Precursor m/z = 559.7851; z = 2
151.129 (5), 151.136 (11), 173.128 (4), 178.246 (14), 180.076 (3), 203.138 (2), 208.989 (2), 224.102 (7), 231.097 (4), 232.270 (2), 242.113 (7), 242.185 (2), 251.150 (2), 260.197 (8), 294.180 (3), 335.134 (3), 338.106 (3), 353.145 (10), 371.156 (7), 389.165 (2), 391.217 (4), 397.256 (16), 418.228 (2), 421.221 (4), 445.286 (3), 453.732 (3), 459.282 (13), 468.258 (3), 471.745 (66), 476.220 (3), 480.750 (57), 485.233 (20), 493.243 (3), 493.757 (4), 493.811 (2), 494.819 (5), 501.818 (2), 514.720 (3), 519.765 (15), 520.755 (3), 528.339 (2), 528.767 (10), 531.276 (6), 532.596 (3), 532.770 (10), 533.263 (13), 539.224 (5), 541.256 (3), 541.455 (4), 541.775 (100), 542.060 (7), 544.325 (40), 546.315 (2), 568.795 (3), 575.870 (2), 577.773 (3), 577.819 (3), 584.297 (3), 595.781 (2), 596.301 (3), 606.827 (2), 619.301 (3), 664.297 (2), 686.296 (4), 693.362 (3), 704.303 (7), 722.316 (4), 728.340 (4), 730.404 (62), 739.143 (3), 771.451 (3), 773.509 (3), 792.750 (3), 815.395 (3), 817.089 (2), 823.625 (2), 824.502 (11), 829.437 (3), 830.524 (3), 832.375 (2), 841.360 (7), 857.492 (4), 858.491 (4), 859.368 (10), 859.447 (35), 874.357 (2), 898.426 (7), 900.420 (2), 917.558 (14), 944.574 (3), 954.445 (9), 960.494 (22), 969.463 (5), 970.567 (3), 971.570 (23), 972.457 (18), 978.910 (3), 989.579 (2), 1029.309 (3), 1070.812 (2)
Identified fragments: y7-H2O++ = 471.745; y5+ = 730.404; y7++ = 480.750; y4+ = 544.325; y6+ = 859.447; y7+ = 960.494; b8+ = 972.457; y3+ = 397.256; b7+ = 859.368; b8-H2O+ = 954.445; y2+ = 260.197; b4-H2O+ = 371.156; b7-H2O+ = 841.360; b3-H2O+ = 242.113; b6-H2O+ = 704.303; y8++ = 531.276; y6-H2O++ = 421.221; b6+ = 722.316; TE internal = 231.097; WFHL internal = 584.297; y2-H2O+ = 242.185; HL internal = 251.150; b4+ = 389.165
ID: GTTEWFHLK
ID confidence: 99%
Not ruled out: none in contention
Modified residues: none
Calculated monoisotopic mass: 1117.5556 Da
Precursor error: +0.0 ppm
Explained intensity: 46%
Bonds covered: 8 of 8
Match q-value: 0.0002
Source protein: Protein unc-13 homolog D (UNC13D, Q70J99)
Protein positions: 465-473
Organism: Homo sapiens
Order not shown by the fragments: none

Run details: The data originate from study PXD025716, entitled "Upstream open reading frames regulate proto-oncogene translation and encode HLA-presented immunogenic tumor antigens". Sampled organism(s): Homo sapiens. Experimental condition: material: CD34-enriched hematopoietic progenitor cells from mobilized blood; clinical group: benign (no hematological malignancy); extract: HLA class I peptides (W6/32 immunoaffinity); method: nano-LC-MS/MS, Orbitrap Fusion Lumos, CID, positive. The peptides went into the measurement without being digested by a protease. Acquired with CID fragmentation.